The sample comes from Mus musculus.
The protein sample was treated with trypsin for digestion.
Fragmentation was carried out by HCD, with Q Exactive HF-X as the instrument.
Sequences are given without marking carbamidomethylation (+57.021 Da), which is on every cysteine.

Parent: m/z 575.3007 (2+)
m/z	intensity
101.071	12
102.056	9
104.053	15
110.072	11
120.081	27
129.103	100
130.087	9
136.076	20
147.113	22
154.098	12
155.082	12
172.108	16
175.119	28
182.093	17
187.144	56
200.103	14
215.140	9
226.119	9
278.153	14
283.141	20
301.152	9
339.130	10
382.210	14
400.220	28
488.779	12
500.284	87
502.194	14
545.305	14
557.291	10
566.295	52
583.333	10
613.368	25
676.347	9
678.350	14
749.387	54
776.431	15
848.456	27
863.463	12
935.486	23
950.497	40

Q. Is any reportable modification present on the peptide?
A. None to report.

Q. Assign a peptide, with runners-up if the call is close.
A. QASSYIPLDR
Confidence: 0.99
Alternatives: none

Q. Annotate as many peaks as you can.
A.
101.07,a1
136.08,imm Y
172.11,a2
175.12,y1
182.09,b2-H2O
200.10,b2
500.28,y4
566.30,precursor-H2O++
613.37,y5
776.43,y6
863.46,y7
950.50,y8

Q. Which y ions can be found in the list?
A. y1, y4, y5, y6, y7 and y8.

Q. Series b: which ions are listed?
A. b2.

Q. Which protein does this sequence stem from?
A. Large ribosomal subunit protein mL62 (Mrpl58, Q8R035), residues 67 to 76.